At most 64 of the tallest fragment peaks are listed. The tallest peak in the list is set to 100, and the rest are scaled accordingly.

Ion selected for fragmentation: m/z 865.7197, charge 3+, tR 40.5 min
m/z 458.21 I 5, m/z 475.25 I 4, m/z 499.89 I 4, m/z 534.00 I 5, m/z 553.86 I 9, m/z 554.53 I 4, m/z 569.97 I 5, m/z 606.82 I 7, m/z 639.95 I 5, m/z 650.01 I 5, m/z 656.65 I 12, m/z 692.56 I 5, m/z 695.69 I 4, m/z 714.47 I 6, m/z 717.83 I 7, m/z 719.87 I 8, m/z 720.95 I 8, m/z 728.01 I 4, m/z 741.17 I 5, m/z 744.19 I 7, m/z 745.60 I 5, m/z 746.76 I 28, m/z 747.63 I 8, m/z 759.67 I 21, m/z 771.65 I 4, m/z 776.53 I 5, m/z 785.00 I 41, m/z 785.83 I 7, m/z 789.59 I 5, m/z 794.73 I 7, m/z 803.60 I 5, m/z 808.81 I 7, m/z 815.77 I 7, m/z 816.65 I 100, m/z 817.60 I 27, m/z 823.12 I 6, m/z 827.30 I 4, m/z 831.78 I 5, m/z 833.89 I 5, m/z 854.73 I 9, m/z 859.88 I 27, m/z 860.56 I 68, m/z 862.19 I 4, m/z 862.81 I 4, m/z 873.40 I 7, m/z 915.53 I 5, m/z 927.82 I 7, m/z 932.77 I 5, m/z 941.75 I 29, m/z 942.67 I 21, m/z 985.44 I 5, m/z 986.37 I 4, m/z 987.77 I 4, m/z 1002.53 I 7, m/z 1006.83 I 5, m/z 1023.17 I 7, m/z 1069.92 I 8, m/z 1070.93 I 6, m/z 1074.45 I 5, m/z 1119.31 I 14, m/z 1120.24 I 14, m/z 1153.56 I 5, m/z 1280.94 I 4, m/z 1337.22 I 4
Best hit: EDNPEEPSKEITSHEEGGGDVSPR
Estimated confidence: probable, 90%
Theoretical neutral mass: 2594.1368 Da | Error: +0.2 ppm | Matched intensity: 19% | Bonds covered: 4 of 23 | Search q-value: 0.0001 | Source protein: Isoform 3 of Ligand-dependent corepressor (LCOR, Q96JN0-3) | Location: 562-585 | Stretches of unproven order: E1-E6, P7-H14, E16-D20, V21-R24
Fragment annotation:
458.21	y4
719.87	b13-H2O++
746.76	y21+++ or b21+++
859.88	p-H2O+++
873.40	y9
941.75	y18++
985.44	y10-NH3
986.37	y10-NH3 isotope
1002.53	y10
1119.31	y21++ or b21++

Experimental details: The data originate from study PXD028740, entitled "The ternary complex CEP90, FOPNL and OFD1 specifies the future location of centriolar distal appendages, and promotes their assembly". Taxon: Homo sapiens. Digestion of the proteins employed trypsin. Spectra from Orbitrap Fusion, fragmentation method CID. The fragment scans are low resolution (about ±0.5 m/z).